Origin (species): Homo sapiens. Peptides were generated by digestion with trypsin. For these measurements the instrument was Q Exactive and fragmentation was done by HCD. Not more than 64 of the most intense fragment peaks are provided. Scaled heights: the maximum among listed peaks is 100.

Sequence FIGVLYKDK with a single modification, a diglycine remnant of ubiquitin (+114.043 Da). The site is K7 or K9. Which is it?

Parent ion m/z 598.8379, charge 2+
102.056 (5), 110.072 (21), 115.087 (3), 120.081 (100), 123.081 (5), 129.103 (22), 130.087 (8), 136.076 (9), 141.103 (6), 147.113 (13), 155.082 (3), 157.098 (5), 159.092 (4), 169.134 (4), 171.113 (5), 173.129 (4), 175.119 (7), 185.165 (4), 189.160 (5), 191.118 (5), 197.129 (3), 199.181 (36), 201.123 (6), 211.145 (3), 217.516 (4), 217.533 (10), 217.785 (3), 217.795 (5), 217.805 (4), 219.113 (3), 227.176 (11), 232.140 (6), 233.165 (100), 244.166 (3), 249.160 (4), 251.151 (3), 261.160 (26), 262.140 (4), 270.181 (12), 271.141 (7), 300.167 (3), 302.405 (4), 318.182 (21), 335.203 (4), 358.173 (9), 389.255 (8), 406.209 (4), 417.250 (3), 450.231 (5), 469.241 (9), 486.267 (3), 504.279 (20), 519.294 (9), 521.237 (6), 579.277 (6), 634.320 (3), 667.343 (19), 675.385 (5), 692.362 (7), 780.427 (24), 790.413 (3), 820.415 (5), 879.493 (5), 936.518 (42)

y1 at 147.113 and y2 at 262.140: consistent with K7, not with K9. K7 is the site: FIGVLYK[GG]DK.

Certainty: 99%
Fragment matches: 147.113 -> y1 | 262.140 -> y2 | 504.279 -> y3 | 667.343 -> y4 | 780.427 -> y5 | 879.493 -> y6 | 936.518 -> y7 | 261.160 -> b2 | 318.182 -> b3 | 417.250 -> b4 | 129.103 -> y1-H2O | 130.087 -> y1-NH3 | 486.267 -> y3-H2O | 675.385 -> b6-H2O | 233.165 -> a2 | 389.255 -> a4 | 157.098 -> int. GV | 171.113 -> int. IG | 270.181 -> int. IGV | 358.173 -> int. K[GG]D | 406.209 -> int. YK[GG] | 519.294 -> int. LYK[GG] | 521.237 -> int. YK[GG]D | 634.320 -> int. LYK[GG]D | 120.081 -> imm F | 136.076 -> imm Y